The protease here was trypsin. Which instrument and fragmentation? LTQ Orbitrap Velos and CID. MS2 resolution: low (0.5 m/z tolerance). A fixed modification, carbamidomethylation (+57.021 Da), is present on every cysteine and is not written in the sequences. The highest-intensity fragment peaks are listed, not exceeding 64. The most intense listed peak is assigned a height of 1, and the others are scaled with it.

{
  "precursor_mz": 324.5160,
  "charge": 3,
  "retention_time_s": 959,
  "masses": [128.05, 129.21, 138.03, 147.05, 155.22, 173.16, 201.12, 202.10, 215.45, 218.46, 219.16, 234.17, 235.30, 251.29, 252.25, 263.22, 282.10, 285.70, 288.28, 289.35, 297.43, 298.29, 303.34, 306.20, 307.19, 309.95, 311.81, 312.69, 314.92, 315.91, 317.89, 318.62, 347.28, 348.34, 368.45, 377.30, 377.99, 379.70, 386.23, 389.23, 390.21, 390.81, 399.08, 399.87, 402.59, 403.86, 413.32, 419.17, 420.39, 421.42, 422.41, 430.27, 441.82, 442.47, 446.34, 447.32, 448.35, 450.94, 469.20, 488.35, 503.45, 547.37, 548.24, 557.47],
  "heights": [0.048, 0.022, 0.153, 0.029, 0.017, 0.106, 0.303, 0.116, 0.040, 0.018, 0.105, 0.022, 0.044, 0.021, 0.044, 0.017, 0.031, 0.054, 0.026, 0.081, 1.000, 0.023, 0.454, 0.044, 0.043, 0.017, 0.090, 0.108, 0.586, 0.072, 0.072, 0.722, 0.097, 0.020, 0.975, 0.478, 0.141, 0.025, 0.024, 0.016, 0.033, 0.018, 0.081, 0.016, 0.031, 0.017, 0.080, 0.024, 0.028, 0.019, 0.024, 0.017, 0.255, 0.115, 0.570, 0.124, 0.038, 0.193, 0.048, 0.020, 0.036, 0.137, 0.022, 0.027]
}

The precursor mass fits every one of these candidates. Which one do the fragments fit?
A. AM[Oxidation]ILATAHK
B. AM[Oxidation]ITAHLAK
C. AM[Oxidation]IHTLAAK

C
b and y ions matched: 5 for A, 8 for B and 15 for C.

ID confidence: 0.99
Assigned peaks: 147.05: y1, 219.16: b2, 289.35: y3, 311.81: y6-H2O(2+), 318.62: prec-H2O(3+), 377.30: y7(2+), 377.99: b7(2+), 441.82: y8-H2O(2+), 450.94: y8(2+), 469.20: b4, 503.45: y5